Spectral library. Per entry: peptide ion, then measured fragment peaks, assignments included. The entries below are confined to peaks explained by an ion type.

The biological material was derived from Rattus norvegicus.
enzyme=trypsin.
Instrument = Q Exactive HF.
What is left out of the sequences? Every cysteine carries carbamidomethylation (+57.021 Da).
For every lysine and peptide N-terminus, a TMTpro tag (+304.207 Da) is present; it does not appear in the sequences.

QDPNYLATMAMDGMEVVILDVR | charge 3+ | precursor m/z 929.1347
136.076 ... 473 <imm. Y>
175.119 ... 115 <y1+>
212.103 ... 50 <internal-PN>
233.095 ... 25 <internal-TM>
257.161 ... 20 <y2-NH3+>
274.187 ... 485 <y2+>
304.096 ... 20 <internal-MDG>
304.132 ... 25 <internal-ATM>
305.214 ... 21 <cleaved tag>
318.112 ... 20 <internal-AMD>
375.168 ... 25 <internal-PNY>
389.214 ... 65 <y3+>
433.273 ... 59 <b1+>
502.298 ... 67 <y4+>
548.300 ... 330 <b2+>
615.383 ... 105 <y5+>
645.352 ... 46 <b3+>
714.451 ... 140 <y6+>
731.402 ... 30 <a4+>
759.396 ... 778 <b4+>
813.519 ... 151 <y7+>
894.464 ... 165 <a5+>
922.458 ... 1000 <b5+>
942.561 ... 157 <y8+>
1007.549 ... 23 <a6+>
1018.520 ... 22 <b6-NH3+>
1035.543 ... 458 <b6+>
1073.603 ... 78 <y9+>
1106.580 ... 255 <b7+>
1130.624 ... 348 <y10+>
1189.615 ... 251 <b8-H2O+>
1207.627 ... 192 <b8+>
1245.651 ... 273 <y11+>
1320.657 ... 102 <b9-H2O+>
1338.666 ... 35 <b9+>
1376.692 ... 258 <y12+>
1391.694 ... 22 <b10-H2O+>
1409.703 ... 74 <b10+>
1447.728 ... 242 <y13+>
1578.766 ... 54 <y14+>
1679.815 ... 50 <y15+>
Match probability: 99%

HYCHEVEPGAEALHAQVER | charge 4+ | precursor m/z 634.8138
110.071 ... 930 <imm. H>
136.076 ... 92 <imm. Y>
155.081 ... 75 <internal-PG>
175.119 ... 246 <y1+>
209.103 ... 53 <internal-HA>
226.118 ... 121 <internal-PGA>
267.109 ... 74 <internal-HE>
305.214 ... 71 <cleaved tag>
355.161 ... 119 <internal-EPGA>
403.229 ... 55 <y3+>
414.278 ... 81 <a1+>
426.198 ... 116 <internal-PGAEA>
442.273 ... 250 <b1+>
531.288 ... 183 <y4+>
577.341 ... 53 <a2+>
602.325 ... 727 <y5+>
605.336 ... 161 <b2+>
722.360 ... 49 <y6-NH3+>
737.372 ... 151 <a3+>
739.384 ... 1000 <y6+>
765.367 ... 354 <b3+>
852.467 ... 241 <y7+>
874.430 ... 271 <a4+>
902.425 ... 206 <b4+>
923.504 ... 284 <y8+>
1003.473 ... 141 <b15++>
1031.468 ... 670 <b5+>
1052.548 ... 158 <y9+>
1102.542 ... 60 <a6+>
1123.587 ... 89 <y10+>
1130.537 ... 368 <b6+>
1180.606 ... 213 <y11+>
1231.585 ... 58 <a7+>
1259.577 ... 795 <b7+>
1277.659 ... 744 <y12+>
1356.631 ... 53 <b8+>
1388.690 ... 137 <y13-H2O+>
1413.653 ... 227 <b9+>
1456.696 ... 50 <a10+>
1484.688 ... 204 <b10+>
1595.723 ... 51 <b11-H2O+>
1613.732 ... 301 <b11+>
1666.762 ... 41 <b12-H2O+>
1684.769 ... 266 <b12+>
Match probability: 99%

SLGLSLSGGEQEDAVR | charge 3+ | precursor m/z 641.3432
175.119 ... 434 <y1+>
305.214 ... 443 <cleaved tag>
345.225 ... 274 <y3+>
392.247 ... 184 <b1+>
460.251 ... 163 <y4+>
505.330 ... 219 <b2+>
562.352 ... 1000 <b3+>
675.437 ... 196 <b4+>
744.458 ... 335 <b5-H2O+>
762.468 ... 292 <b5+>
960.436 ... 106 <y9+>
Match probability: 99%